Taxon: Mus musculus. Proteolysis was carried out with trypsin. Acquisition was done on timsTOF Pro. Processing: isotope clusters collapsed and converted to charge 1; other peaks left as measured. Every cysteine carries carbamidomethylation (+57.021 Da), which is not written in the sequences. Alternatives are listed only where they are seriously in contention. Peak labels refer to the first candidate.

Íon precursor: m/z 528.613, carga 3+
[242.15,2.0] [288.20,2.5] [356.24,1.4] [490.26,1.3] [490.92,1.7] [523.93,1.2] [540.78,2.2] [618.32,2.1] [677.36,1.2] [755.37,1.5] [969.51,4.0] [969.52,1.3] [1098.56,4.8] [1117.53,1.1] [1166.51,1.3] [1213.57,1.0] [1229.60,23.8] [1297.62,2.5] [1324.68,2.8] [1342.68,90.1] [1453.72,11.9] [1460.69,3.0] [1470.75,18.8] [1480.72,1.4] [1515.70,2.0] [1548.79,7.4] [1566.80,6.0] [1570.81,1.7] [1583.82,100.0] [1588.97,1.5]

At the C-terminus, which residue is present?
R, arginine.

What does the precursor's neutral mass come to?
That works out to 1582.817 Da: (m/z − 1.00728) × 3.

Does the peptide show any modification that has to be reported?
Yes, as follows: hydroxyisobutyrylation on K6.

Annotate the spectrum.
242.15 → b2
288.20 → y2
490.26 → y4
490.92 → y11(3+)
540.78 → y8-H2O(2+)
618.32 → y5
755.37 → y6
969.51 → y7
1098.56 → y8
1229.60 → y9
1324.68 → y10-H2O
1342.68 → y10
1453.72 → y11-NH3
1470.75 → y11
1583.82 → precursor

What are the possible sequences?
LQLMEK[hydroxyisobutyryl]HQSDLR
Est. probability: 0.90